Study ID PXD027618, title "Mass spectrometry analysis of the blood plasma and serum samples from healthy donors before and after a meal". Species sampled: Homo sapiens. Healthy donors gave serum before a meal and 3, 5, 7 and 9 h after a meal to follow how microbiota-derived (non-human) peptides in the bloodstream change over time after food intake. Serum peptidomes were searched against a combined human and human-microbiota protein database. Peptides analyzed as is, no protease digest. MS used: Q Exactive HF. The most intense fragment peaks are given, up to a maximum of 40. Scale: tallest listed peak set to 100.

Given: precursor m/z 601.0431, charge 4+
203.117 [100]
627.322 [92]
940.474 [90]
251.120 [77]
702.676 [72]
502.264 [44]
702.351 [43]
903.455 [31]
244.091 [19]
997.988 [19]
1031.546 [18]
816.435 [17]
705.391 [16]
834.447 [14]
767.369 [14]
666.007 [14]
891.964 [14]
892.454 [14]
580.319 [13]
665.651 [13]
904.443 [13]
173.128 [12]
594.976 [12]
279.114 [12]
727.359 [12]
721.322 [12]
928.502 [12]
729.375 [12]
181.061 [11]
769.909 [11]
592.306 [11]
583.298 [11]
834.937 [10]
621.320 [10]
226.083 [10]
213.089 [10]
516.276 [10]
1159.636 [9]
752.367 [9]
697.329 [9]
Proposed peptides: {"FMQDPDEEHLKKSSQVPRTE": 0.99}
Modified residues: none; Elemental formula: C102H161N29O36S; Calculated mass: 2400.1380 Da; Cleavages seen: 13 of 19; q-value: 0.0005; Species: Homo sapiens; Precursor neutral mass: 2400.143 Da; Order not fixed by the main ion series: F1-M2, H9-L10, Q15-V16, P17-E20
Peak identities:
244.091: int. QD
251.120: a2
279.114: b2
502.264: y4
516.276: y9^2
580.319: y10^2
594.976: y15^3
627.322: y16^3
665.651: y17^3
705.391: y12^2
729.375: y6
769.909: y13^2
816.435: y7
834.447: y14^2
891.964: y15^2
903.455: y8
940.474: y16^2
997.988: y17^2
1031.546: y9
1159.636: y10